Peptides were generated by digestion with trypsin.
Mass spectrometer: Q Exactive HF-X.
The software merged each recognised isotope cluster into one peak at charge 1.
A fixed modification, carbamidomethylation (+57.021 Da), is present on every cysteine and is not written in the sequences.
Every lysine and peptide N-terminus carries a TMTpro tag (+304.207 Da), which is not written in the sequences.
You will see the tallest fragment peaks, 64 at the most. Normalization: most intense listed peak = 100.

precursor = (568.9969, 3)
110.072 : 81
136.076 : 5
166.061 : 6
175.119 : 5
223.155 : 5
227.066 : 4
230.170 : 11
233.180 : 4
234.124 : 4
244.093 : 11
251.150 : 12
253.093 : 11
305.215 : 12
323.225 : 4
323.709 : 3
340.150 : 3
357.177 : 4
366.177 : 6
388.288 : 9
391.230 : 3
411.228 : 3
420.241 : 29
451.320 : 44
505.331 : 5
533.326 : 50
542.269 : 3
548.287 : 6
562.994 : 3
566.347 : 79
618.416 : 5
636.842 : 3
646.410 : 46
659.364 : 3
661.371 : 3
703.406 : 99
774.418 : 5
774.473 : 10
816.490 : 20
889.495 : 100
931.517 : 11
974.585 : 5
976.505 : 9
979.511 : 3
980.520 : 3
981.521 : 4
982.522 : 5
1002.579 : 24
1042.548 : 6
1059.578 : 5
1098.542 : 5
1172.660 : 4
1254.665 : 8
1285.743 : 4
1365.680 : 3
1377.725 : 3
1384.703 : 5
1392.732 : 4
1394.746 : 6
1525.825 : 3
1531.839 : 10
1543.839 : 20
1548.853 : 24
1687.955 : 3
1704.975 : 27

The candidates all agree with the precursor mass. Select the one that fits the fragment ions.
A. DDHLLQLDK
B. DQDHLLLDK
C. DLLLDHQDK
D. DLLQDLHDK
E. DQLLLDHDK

D, sequence DLLQDLHDK. Match counts for b and y ions: 5 for A, 5 for B, 9 for C, 15 for D and 10 for E.

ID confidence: 0.99
Peak assignments: 451.320 y1, 566.347 y2, 703.406 y3, 816.490 y4, 931.517 y5, 1059.578 y6, 1172.660 y7, 1285.743 y8, 420.241 b1, 533.326 b2, 646.410 b3, 774.473 b4, 889.495 b5, 1002.579 b6, 1254.665 b8, 1042.548 y6-NH3, 505.331 a2, 618.416 a3, 974.585 a6, 562.994 p-H2O³⁺, 1704.975 p, 223.155 int. LH-CO, 244.093 int. QD, 251.150 int. LH, 253.093 int. HD, 357.177 int. LQD, 366.177 int. DLH, 110.072 Imm-H, 305.215 cleaved tag